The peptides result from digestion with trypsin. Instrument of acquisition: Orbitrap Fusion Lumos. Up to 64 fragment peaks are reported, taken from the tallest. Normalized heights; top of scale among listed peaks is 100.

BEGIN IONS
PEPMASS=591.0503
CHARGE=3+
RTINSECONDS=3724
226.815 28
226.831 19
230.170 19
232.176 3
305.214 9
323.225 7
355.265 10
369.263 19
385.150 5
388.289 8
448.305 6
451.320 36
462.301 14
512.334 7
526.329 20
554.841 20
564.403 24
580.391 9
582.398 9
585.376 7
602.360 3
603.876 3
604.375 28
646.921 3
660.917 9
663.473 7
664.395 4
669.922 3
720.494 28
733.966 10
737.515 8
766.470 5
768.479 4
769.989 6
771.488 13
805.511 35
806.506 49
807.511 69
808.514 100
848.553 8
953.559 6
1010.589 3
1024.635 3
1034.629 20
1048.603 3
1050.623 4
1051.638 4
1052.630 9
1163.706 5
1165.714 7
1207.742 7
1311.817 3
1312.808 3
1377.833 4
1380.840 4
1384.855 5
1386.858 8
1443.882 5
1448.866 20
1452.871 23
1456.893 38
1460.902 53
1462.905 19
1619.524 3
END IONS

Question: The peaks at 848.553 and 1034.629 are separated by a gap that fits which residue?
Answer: The match is tryptophan (W): gap 186.076, residue mass 186.079.

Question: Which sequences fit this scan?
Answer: [+304.2071]-K[+304.2071]WQGVIK[+304.2071]
Confidence: very high, 99%
Competing matches: none found

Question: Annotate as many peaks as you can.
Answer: intact tag at 305.214 | b1++ at 369.263 | y1 at 451.320 | b2++ at 462.301 | b3++ at 526.329 | b4++ at 554.841 | y2 at 564.403 | precursor-NH3+++ at 585.376 | b5++ at 604.375 | b6++ at 660.917 | y3 at 663.473 | y4 at 720.494 | b1 at 737.515 | y5 at 848.553 | y6 at 1034.629 | b5 at 1207.742